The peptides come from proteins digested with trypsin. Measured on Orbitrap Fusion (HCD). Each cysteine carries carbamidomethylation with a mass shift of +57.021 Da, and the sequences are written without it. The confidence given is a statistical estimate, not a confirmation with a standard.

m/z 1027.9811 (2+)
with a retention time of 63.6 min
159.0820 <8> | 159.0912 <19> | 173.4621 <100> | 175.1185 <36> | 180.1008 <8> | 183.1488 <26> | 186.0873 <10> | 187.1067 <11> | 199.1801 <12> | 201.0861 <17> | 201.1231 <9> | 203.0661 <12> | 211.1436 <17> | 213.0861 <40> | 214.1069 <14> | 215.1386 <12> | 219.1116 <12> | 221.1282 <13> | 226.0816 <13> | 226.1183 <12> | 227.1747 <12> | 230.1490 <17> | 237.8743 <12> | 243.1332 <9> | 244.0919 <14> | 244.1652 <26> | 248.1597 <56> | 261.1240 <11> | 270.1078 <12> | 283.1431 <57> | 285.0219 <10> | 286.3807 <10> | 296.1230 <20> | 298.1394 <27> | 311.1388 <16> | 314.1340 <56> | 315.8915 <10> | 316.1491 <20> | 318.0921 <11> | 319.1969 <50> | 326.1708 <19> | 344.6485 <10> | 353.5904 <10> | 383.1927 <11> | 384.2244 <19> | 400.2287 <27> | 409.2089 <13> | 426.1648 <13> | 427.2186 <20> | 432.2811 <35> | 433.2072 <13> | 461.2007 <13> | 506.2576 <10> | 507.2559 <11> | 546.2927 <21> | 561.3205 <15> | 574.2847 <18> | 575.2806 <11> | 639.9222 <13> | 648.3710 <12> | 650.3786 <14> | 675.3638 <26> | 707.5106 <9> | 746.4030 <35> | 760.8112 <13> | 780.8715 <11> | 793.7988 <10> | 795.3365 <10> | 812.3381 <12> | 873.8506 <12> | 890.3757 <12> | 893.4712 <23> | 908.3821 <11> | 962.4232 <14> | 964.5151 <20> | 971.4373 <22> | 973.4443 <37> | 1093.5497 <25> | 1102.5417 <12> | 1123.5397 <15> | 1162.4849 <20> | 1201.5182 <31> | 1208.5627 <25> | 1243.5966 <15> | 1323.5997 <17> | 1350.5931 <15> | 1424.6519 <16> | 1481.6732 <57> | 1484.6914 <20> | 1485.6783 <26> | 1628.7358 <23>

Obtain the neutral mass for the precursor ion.
Neutral mass: 2053.948 Da; formula: (m/z − 1.00728) × 2.

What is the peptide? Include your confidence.
  IPDTFGTDDEAFANELATK	almost certain

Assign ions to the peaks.
| m/z | ion |
|---|---|
| 1481.6732 | y14 |
| 248.1597 | y2 |
| 314.1340 | int. PDT |
| 319.1969 | y3 |
| 746.4030 | y7 |
| 432.2811 | y4 |
| 675.3638 | y6 |
| 183.1488 | a2 |
| 1093.5497 | y10 |
| 1628.7358 | y15 |
| 893.4712 | y8 |
| 971.4373 | y18^2 |
| 546.2927 | a5 |
| 296.1230 | int. PDT-18 |
| 1162.4849 | b11 |
| 964.5151 | y9 |
| 427.2186 | b4 |
| 326.1708 | b3 |
| 574.2847 | b5 |
| 1323.5997 | y12 |
| 230.1490 | y2-18 |
| 211.1436 | b2 |
| 1424.6519 | y13 |
| 561.3205 | y5 |
| 409.2089 | b4-18 |
| 461.2007 | int. PDTF |

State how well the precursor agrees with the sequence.
The error is -0.2 ppm relative to the theoretical m/z of 1027.9813.

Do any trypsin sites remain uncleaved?
None were missed.

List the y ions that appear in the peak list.
y2, y3, y4, y5, y6, y7, y8, y9, y10, y12, y13, y14, y15 and y18.